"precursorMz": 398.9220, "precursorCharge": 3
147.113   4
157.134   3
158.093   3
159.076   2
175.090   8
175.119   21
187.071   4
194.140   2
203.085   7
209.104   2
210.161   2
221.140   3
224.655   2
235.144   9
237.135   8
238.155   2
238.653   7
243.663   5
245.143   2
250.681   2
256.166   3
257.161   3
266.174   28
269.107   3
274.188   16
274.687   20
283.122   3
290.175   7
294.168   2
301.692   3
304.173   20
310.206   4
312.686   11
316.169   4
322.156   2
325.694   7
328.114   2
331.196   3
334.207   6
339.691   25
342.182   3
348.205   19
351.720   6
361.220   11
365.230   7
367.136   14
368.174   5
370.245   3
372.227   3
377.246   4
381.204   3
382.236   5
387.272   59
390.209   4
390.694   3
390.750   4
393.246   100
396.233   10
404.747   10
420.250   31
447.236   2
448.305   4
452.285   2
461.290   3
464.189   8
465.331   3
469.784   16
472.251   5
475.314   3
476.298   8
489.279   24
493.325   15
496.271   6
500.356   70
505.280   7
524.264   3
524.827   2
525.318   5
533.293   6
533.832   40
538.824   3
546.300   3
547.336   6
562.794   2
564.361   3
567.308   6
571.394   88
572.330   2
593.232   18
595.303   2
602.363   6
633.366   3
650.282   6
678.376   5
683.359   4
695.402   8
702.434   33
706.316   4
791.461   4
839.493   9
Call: KKVHMAIIVR, 0.99
Formula: C54H99N17O11S
Theoretical neutral mass: 1193.7431 Da
Mass error: +0.9 ppm
Protein match: Ribosomal protein RPL23 (RPL23, A0A125YJR7)
Organism: Toxoplasma gondii
Measured neutral mass: 1193.744 Da
Order taken from the database: none
Matched peaks: 393.25 [precursor-NH3(3+)], 571.39 [y5], 500.36 [y4], 387.27 [y3], 533.83 [y9(2+)], 702.43 [y6], 420.25 [y7(2+)], 339.69 [b6-NH3(2+)], 175.12 [y1], 304.17 [b5-NH3(2+)], 348.21 [b6(2+)], 274.19 [y2], 469.78 [y8(2+)], 493.33 [b4], 312.69 [b5(2+)], 404.75 [b7(2+)], 396.23 [b7-NH3(2+)], 839.49 [y7], 237.14 [int(VH)], 476.30 [b4-NH3], 695.40 [b6], 175.09 [int(MA-CO)], 238.65 [b4-NH3(2+)], 203.09 [int(MA)], 365.23 [int(KVH)], 351.72 [y6(2+)], 496.27 [int(KVHM)], 368.17 [int(VHM)], 525.32 [y9-NH3(2+)], 678.38 [b6-NH3], 791.46 [b7-NH3], 316.17 [int(MAI)], 257.16 [y2-NH3], 475.31 [b4-H2O], 269.11 [int(HM)], 158.09 [y1-NH3], 370.25 [y3-NH3], 461.29 [b8(2+)], 465.33 [a4], 452.29 [b8-H2O(2+)], 194.14 [y3(2+)], 250.68 [y4(2+)]

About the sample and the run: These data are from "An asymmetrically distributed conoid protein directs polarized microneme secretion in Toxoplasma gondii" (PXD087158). The sample derives from Toxoplasma gondii ME49. Conditions of this sample: extract: streptavidin enrichment of biotinylated proteins, in-gel tryptic digest. Protease for the digest: trypsin.